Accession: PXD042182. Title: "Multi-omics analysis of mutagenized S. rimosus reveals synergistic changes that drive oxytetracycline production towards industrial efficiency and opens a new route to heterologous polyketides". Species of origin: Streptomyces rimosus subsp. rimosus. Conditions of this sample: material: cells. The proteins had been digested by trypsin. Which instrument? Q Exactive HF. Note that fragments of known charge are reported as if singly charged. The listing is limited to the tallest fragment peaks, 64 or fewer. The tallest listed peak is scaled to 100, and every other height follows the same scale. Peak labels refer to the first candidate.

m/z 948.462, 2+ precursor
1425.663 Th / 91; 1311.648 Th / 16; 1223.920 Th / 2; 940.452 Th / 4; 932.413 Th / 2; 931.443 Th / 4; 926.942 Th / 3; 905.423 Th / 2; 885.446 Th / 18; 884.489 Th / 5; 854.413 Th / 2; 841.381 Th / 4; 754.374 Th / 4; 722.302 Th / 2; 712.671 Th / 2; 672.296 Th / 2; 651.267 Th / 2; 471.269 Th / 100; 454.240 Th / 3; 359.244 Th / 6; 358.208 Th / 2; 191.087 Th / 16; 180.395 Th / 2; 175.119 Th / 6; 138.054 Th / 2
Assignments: 175.119 y1, 471.269 y5, 754.374 y8, 1311.648 y14, 1425.663 b15, 454.240 y5-NH3
Possible peptides:
* ATPVTDSGEAGRPADPAAGR (60%)